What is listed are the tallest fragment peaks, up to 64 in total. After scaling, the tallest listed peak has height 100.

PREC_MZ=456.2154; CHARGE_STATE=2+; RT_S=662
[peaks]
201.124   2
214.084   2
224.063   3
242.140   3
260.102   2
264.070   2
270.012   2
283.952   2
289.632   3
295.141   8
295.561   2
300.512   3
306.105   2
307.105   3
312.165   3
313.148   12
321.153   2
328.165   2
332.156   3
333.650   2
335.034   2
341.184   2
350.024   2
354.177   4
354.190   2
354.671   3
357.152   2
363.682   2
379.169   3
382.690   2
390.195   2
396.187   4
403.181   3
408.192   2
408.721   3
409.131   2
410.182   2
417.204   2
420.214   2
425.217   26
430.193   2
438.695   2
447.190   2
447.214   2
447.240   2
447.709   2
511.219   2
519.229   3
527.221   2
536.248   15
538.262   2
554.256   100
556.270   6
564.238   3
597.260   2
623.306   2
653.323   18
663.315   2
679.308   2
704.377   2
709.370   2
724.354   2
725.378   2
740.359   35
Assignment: GNSVESYR (99%)
Intensity explained: 60%; Backbone bonds with an ion: 4 of 7; From protein: Ribulose-phosphate 3-epimerase (rpe, Q57DQ6); Taxon: Brucella abortus
What each peak is: y3 (425.217) | y4 (554.256) | y5 (653.323) | y6 (740.359) | y2-NH3 (321.153) | y3-NH3 (408.192) | y4-H2O (536.248) | parent-H2O++ (447.214) | parent-NH3++ (447.709) | int. SVES (403.181) | int. NSVE (430.193)

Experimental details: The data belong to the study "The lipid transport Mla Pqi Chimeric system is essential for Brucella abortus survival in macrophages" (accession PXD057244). The material is from Brucella abortus. Experimental condition: material: cell lysate; extract: Strep-tag affinity pull-down of MpcA (MagStrep XT beads). Proteins were subjected to digestion with trypsin. Instrument used: timsTOF Pro.